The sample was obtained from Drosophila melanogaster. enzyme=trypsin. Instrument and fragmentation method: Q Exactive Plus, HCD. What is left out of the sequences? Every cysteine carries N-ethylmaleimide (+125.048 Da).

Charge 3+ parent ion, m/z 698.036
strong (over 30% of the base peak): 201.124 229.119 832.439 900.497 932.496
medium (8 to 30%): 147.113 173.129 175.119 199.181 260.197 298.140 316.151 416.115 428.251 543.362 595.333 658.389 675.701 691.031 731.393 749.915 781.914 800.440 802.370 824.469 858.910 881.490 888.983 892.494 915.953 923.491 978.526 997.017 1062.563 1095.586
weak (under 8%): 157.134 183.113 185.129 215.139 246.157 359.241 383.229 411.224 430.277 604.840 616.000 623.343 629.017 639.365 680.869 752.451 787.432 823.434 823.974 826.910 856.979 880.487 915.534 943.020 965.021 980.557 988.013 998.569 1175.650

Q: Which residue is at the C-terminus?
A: It is arginine (R).

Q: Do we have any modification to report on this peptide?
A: Yes, this peptide has oxidation on M11.

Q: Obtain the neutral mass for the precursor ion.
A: The expression (m/z − 1.00728) × 3 evaluates to 2091.086 Da.

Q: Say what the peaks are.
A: y1 +R 175.12, y2 +A 246.16, y3 +I 359.24, y4 +A 430.28, y5 +L 543.36, y6 +D 658.39, y7 +E 787.43, y8 +K 915.53, y9 +M(ox) 1062.56, y10 +L 1175.65, y12++ +NA 680.87, y13++ +T 731.39, y14++ +T 781.91, y15++ +T 832.44, y16++ +L 888.98, y17++ +S 932.50, y18++ +E 997.02, b2 +VE 229.12, b3 +S 316.15, y9-CH4SO 998.57, y14-CH4SO++ 749.92, y15-CH4SO++ 800.44, y15-H2O++ 823.43, y16-CH4SO++ 856.98, y17-CH4SO++ 900.50, y17-H2O++ 923.49, y18-CH4SO++ 965.02, y18-H2O++ 988.01, b3-H2O 298.14, b4-H2O 411.22, a2 201.12, AL-CO internal 157.13, AL internal 185.13, LT internal 215.14

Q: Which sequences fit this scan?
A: VESLTTTNALM(ox)KEDLAIAR (99%)